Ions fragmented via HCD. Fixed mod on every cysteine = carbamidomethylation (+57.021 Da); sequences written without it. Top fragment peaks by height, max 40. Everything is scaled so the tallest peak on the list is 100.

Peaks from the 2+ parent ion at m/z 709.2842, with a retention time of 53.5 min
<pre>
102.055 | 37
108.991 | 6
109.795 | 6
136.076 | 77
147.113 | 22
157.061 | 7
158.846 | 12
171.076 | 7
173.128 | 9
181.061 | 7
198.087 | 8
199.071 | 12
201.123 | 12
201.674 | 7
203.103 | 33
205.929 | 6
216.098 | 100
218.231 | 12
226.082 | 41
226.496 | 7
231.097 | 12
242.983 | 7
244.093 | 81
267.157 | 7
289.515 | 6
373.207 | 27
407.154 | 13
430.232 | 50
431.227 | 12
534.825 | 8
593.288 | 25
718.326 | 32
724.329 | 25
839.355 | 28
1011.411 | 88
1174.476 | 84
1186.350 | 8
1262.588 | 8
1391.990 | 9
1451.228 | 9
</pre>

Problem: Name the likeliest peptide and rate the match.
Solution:
  NEYGDDMYGPEK (99%)

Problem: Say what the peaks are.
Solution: 102.055 is imm. E, 136.076 is imm. Y, 147.113 is y1, 216.098 is a2, 226.082 is b2-H2O, 244.093 is b2, 373.207 is y3, 407.154 is b3, 430.232 is y4, 593.288 is y5, 724.329 is y6, 839.355 is y7, 1011.411 is y9, 1174.476 is y10

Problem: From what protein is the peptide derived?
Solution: THUMP domain-containing protein 1 (THUMPD1, Q9NXG2), residues 66 to 77.

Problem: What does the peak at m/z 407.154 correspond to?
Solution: The m/z 407.154 peak is b3, meaning the first 3 residues (NEY), charge 1+.